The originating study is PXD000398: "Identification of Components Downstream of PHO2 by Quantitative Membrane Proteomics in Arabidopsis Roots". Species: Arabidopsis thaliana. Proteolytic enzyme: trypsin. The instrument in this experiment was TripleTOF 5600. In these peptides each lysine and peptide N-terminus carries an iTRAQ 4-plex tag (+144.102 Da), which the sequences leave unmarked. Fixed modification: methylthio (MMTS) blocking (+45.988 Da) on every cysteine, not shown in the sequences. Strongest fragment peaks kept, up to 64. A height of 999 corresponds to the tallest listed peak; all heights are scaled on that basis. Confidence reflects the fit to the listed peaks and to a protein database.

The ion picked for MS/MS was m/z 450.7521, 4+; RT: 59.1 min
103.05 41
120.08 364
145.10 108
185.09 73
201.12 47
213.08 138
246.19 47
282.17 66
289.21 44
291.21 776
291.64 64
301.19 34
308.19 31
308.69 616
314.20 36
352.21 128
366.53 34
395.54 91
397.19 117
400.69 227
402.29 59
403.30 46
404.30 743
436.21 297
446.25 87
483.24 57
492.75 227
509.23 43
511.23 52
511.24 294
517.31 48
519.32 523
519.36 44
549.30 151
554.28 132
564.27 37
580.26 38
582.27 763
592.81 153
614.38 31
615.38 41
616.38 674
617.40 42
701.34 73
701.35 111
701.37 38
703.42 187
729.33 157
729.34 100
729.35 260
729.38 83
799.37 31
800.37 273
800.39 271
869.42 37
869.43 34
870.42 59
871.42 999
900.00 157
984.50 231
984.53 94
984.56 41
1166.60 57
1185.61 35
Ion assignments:
| m/z | ion |
|---|---|
| 291.21 | y1 |
| 404.30 | y2 |
| 519.32 | y3 |
| 616.38 | y4 |
| 308.69 | y4 2+ |
| 703.42 | y5 |
| 352.21 | y5 2+ |
| 282.17 | b1 |
| 397.19 | b2 |
| 511.24 | b3 |
| 582.27 | b4 |
| 291.64 | b4 2+ |
| 729.34 | b5 |
| 800.37 | b6 |
| 400.69 | b6 2+ |
| 871.42 | b7 |
| 436.21 | b7 2+ |
| 984.50 | b8 |
| 492.75 | b8 2+ |
| 549.30 | b9 2+ |
| 592.81 | b10 2+ |
| 564.27 | b4-H2O |
| 1166.60 | b10-H2O |
| 483.24 | a3 |
| 701.35 | a5 |
| 446.25 | p-H2O 4+ |
| 314.20 | int(LLS) |
Interpretation: HDNAFAALLSPDIK
Assignment confidence: confident
Modified residues: only the fixed ones
Molecular formula: C76[13C]6H130N20[15N]2O23
Monoisotopic mass: 1798.9821 Da
Precursor error: -1.6 ppm
Matched intensity: 73%
Cleavages seen: 13 of 13
Measured neutral mass: 1798.979 Da